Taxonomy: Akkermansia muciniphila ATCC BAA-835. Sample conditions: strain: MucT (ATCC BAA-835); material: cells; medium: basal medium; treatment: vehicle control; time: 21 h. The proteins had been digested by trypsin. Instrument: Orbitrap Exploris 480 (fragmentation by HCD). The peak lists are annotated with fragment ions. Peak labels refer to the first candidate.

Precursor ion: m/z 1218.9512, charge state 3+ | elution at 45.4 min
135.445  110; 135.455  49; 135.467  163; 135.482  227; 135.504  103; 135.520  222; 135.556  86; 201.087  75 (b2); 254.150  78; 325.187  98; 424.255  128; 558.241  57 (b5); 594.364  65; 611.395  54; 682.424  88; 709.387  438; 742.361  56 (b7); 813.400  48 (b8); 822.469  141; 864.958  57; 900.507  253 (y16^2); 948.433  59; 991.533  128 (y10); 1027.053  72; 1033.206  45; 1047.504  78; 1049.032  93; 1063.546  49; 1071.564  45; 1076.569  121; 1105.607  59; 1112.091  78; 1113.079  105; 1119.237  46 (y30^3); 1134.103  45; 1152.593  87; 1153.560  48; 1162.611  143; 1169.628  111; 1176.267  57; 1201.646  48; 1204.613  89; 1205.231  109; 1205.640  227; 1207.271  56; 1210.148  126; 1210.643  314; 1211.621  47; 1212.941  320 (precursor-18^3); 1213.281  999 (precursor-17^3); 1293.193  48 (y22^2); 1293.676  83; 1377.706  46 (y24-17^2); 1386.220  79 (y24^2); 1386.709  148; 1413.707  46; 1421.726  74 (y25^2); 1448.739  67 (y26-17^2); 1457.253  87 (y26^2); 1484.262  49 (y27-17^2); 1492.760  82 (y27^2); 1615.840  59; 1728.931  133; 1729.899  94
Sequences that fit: {"EAVEELAAAGEWQELNDRFYKTLAFGTGGLRGR": "90%"}
Chemical formula: C162H248N46O51
Calculated monoisotopic mass: 3653.8227 Da
Intensity explained: 34%
Bond coverage: 10 of 32
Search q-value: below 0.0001
Taxon: Akkermansia muciniphila
Neutral mass: 3653.832 Da
Order taken from the database: E1-A2, G10-E11, W12-D17, R18-L23, A24-R33